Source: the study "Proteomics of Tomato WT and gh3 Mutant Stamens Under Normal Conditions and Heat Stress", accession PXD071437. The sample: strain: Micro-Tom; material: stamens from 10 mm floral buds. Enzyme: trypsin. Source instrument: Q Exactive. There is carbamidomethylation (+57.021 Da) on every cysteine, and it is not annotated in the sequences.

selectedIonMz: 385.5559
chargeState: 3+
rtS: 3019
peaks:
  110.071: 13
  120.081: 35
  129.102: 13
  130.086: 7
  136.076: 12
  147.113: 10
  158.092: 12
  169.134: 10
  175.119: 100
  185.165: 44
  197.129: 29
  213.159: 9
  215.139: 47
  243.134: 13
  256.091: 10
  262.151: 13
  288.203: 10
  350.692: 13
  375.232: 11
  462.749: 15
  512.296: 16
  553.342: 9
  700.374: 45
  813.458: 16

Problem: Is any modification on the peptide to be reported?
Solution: No, there is none to report.

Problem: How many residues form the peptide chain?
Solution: 10 residues in total.

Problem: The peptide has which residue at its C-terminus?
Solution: R = arginine.

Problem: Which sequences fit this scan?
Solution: VLELSTHLSR, probability 99%

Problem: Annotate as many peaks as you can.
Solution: 110.071 (imm H), 158.092 (y1-NH3), 175.119 (y1), 185.165 (a2), 213.159 (b2), 215.139 (int. LE-CO), 243.134 (int. LE), 262.151 (y2), 350.692 (y6++), 375.232 (y3), 462.749 (y8-H2O++), 512.296 (y4), 700.374 (y6), 813.458 (y7)

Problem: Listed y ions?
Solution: y1, y2, y3, y4, y6 and y7.

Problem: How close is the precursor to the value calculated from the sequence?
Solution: The calculated m/z comes out at 385.5558, for an error of +0.3 ppm.

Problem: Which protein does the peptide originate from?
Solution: Uncharacterized protein (LOC101252084, A0A3Q7GHS5), residues 1148 to 1157.

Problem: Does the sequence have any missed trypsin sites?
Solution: It has none.